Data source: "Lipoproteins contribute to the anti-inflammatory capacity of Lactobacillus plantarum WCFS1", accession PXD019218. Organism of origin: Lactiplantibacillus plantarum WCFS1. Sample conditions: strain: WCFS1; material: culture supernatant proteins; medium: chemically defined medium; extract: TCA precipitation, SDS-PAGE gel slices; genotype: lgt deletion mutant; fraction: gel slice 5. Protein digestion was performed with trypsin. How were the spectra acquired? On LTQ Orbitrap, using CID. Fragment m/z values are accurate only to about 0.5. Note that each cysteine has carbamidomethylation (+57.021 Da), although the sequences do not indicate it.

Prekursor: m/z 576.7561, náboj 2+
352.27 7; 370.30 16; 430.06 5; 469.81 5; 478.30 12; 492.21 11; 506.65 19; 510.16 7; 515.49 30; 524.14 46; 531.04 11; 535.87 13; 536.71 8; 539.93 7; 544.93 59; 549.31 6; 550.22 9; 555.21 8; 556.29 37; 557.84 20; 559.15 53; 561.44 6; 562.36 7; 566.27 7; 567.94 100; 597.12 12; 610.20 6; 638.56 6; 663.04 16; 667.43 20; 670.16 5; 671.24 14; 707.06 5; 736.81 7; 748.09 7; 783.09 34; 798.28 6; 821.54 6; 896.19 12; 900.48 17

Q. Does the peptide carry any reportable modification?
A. Yes - oxidation on M8.

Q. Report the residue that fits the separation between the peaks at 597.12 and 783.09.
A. Gap 185.97: tryptophan (W), residue mass 186.08.

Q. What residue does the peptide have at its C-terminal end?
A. S = serine.

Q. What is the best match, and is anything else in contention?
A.
  KQIWDNDM(ox)S | 99%

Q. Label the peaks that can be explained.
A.
y5	597.12
y6	783.09
y7	896.19
b3	370.30
b4	556.29
b5	671.24
b7	900.48
b8(2+)	524.14
b3-18	352.27
prec-18(2+)	567.94

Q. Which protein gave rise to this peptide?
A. Foldase protein PrsA 1 (prsA1, Q88X05), residues 248 to 256.